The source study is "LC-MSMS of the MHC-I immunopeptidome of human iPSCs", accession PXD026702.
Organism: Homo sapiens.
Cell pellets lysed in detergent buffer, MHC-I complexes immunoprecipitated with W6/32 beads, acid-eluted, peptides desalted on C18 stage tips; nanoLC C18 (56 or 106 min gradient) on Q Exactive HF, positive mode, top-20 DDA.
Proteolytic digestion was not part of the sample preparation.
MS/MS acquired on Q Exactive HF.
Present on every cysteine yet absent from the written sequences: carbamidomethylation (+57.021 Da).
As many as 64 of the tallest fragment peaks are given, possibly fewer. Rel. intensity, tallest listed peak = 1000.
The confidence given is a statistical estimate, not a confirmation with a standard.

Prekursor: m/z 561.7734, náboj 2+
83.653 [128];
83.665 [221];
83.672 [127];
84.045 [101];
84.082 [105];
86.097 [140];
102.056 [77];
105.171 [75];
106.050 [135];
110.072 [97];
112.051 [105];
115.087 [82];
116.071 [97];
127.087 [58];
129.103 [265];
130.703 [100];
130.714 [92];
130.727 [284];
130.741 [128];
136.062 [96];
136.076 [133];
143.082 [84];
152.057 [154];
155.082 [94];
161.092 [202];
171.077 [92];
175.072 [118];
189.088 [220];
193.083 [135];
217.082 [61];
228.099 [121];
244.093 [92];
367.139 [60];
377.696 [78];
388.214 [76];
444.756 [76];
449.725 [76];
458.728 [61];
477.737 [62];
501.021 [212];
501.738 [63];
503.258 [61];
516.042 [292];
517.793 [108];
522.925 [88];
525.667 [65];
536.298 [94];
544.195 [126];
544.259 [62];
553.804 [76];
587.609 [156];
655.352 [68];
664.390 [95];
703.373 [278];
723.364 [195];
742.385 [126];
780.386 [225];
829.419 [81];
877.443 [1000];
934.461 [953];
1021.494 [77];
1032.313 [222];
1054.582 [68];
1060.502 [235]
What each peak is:
- y1 +S, 106.050
- y2 +S, 193.083
- y7, 723.364
- y8 +G, 780.386
- y9 +P, 877.443
- y10 +G, 934.461
- y11 +S, 1021.494
- b2 +TS, 189.088
- y2-H2O, 175.072
- y10-H2O++, 458.728
- b2-H2O, 171.077
- b3-H2O, 228.099
- a2, 161.092
- imm. L/I, 86.097
Proposed peptide: TSGPGSRISSSS, probability 99%
Modified residues: none
Chemical formula: C43H75N15O20
Calculated monoisotopic mass: 1121.5313 Da
Intensity explained: 39%
Bonds covered: 7 of 11
From protein: Keratin, type II cytoskeletal 8 (KRT8, P05787)
Protein's organism: Homo sapiens